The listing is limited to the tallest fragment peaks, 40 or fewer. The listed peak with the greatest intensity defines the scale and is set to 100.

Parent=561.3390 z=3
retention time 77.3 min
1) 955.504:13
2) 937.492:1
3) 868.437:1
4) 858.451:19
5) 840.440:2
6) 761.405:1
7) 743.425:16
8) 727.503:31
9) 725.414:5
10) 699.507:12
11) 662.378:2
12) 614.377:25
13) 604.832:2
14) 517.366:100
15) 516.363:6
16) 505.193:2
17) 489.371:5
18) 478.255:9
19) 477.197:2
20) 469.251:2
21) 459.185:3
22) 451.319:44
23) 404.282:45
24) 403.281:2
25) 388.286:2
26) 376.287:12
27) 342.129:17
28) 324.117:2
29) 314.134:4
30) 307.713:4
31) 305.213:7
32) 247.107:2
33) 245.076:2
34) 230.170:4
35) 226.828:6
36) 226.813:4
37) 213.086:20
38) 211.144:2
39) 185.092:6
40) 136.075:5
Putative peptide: (+304.21)-VIPLPDEYK(+304.21)
Estimated confidence: 0.99
Modifications: a TMTpro tag on the N-terminus and a TMTpro tag on K9 | Molecular formula: C67[13C]14H130N12[15N]4O21 | Backbone bonds with an ion: 7 of 8 | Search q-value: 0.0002
Peak labels: y1 = 451.319, y2 = 614.377, y3 = 743.425, y4 = 858.451, y5 = 955.504, y5++ = 478.255, b1 = 404.282, b2 = 517.366, b4 = 727.503, y3-H2O = 725.414, y4-H2O = 840.440, y5-H2O = 937.492, y5-H2O++ = 469.251, a1 = 376.287, a2 = 489.371, a4 = 699.507, int PD-CO = 185.092, int IP = 211.144, int PD = 213.086, int DE = 245.076, int PDE-H2O = 324.117, int PDE = 342.129, int PDEY = 505.193, imm. Y = 136.075, whole tag = 305.213

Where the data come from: The peptides come from proteins digested with trypsin. Source instrument: Orbitrap Fusion Lumos.